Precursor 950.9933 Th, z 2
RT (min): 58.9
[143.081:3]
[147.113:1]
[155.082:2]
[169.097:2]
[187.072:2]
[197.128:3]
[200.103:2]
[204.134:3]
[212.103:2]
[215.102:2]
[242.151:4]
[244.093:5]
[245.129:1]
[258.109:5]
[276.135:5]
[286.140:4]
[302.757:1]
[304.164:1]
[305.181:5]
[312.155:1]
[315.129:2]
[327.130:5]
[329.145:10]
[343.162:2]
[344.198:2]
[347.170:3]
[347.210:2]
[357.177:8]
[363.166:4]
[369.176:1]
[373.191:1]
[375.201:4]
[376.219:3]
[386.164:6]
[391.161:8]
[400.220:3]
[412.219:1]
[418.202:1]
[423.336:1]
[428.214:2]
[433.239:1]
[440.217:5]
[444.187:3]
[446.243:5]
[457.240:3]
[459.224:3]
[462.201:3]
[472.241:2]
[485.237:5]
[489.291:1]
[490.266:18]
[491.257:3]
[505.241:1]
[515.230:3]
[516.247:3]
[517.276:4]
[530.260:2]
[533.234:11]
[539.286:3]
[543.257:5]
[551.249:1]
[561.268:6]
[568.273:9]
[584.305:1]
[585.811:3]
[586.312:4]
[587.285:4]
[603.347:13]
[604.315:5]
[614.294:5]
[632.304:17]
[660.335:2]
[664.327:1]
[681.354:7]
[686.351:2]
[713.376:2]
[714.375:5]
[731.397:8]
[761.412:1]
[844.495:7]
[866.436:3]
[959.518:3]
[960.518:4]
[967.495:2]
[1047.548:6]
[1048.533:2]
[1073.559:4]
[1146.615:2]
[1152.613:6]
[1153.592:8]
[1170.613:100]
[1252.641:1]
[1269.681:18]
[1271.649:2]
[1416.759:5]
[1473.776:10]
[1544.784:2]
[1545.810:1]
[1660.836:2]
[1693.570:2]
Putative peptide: AAVDAGFVPNDLQIGQTGK
Est. probability: 0.99
PTMs: none
Elemental formula: C83H133N23O28
Calculated mass: 1899.9690 Da
Explained intensity: 69%
Bonds covered: 17 of 18
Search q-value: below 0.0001
From protein: LD07532p (wal, Q7KLW5)
Taxon: Drosophila melanogaster
Order not fixed by the main ion series: none
Fragment annotation:
1170.61 → y11
490.27 → y5
1269.68 → y12
632.30 → b7
603.35 → y6
1473.78 → y14
568.27 → internal-PNDLQ
1153.59 → y11-17
731.40 → y7
391.16 → internal-DAGF
357.18 → b4
844.50 → y8
681.35 → internal-PNDLQI
1152.61 → y11-18
485.24 → b6
305.18 → y3
614.29 → b7-18
714.38 → y7-17
327.13 → internal-PND
1416.76 → y13
244.09 → internal-DAG
276.14 → internal-AGF
440.22 → internal-PNDL
586.31 → y11^2 isotope
286.14 → internal-AVD
375.20 → internal-AGFV
1073.56 → y10
242.15 → b3
959.52 → y9
585.81 → y11^2
197.13 → internal-VP
457.24 → a6
204.13 → y2
143.08 → b2
400.22 → a5
215.10 → internal-VD
428.21 → b5
343.16 → internal-NDL
212.10 → internal-PN
187.07 → internal-DA
344.20 → internal-FVP
433.24 → y4
304.16 → internal-GFV
147.11 → y1
1252.64 → y12-17
Probable second peptide in the scan: QAEQELADAHEQLNEVSAQNASISAAK, 3+, precursor 951.46. Ions: b2 200.10, b3 329.15, y4 376.22, y8 761.41, y10 960.52, y11 1047.55, y12 1146.62

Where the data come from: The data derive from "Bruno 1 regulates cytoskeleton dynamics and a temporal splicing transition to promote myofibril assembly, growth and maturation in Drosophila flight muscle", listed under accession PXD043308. The sample material stems from Drosophila melanogaster. Sample conditions: material: flight muscle. The sample was digested using trypsin. Note that the data were acquired on Q Exactive HF with HCD fragmentation.